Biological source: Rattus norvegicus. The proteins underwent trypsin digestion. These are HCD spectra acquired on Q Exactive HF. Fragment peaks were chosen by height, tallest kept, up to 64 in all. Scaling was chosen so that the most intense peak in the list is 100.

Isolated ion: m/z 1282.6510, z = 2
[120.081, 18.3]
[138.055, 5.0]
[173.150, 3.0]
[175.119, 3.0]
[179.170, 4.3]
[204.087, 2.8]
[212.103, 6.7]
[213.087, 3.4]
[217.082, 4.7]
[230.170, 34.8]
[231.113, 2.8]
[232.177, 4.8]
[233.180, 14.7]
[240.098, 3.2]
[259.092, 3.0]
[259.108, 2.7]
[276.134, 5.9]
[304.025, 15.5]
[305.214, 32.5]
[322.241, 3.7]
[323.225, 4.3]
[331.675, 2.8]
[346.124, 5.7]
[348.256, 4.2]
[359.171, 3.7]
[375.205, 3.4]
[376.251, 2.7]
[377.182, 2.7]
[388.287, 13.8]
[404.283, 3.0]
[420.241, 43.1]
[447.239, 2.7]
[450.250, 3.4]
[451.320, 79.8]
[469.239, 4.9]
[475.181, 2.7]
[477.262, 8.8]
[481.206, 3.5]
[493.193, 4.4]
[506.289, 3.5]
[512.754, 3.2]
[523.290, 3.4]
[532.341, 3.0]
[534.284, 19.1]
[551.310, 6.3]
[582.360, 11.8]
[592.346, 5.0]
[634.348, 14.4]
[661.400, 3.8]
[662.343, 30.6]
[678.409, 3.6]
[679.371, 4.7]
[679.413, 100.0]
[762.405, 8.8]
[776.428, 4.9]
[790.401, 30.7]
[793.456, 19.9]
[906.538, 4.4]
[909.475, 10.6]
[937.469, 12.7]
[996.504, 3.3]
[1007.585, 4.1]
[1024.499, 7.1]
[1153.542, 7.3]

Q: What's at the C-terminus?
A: That is lysine (K).

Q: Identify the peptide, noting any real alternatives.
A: [TMTpro]-DGGQQFSEEFQTLNPMK[TMTpro]
Estimated probability: 99%

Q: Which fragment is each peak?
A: imm(F) 120.081, int. NP 212.103, int. SE 217.082, int. EE 259.092, int. QF 276.134, tag ion 305.214, int. SEE 346.124, int. FQT-H2O 359.171, int. FQT 377.182, b1 420.241, y1 451.320, b2 477.262, int. FSEE 493.193, a3 506.289, b3 534.284, y2 582.360, a4 634.348, y3-H2O 661.400, b4 662.343, y3 679.413, a5 762.405, y4-NH3 776.428, b5 790.401, y4 793.456, y5 906.538, a6 909.475, b6 937.469, a7 996.504, y6 1007.585, b7 1024.499, b8 1153.542

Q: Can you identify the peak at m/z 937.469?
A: The ion at m/z 937.469 is b6, corresponding to the first 6 residues (DGGQQF), charge 1+.

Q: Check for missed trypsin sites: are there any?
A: Missed cleavages: none.